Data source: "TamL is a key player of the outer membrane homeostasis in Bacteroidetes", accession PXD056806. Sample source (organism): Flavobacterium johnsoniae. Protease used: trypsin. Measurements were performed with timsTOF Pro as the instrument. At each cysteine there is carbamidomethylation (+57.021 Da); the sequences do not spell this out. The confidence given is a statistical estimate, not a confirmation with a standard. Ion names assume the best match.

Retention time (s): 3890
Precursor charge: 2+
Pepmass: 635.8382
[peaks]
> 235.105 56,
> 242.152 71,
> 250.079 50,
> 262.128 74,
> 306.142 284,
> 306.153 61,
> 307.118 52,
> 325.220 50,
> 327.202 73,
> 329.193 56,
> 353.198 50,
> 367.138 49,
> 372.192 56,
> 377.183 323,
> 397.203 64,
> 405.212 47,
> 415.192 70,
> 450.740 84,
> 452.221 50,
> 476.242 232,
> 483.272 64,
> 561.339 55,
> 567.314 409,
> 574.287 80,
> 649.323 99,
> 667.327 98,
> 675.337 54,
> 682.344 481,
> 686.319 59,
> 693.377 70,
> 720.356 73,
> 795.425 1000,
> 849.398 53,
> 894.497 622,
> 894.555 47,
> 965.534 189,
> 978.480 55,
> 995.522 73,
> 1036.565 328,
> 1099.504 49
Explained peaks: 567.314 -> y_5, 682.344 -> y_6, 795.425 -> y_7, 894.497 -> y_8, 965.534 -> y_9, 483.272 -> y_9^2, 1036.565 -> y_10, 235.105 -> b_2, 306.142 -> b_3, 377.183 -> b_4, 476.242 -> b_5, 242.152 -> internal AAV, 405.212 -> internal YAAV
Call: AYAAVIDSYLGK
Estimated probability: 99%
PTMs: none
Error: +1.1 ppm
Share of listed intensity explained: 71%
Bonds covered: 6 of 11
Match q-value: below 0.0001
Residues whose order the peaks leave open: A1-Y2, S8-K12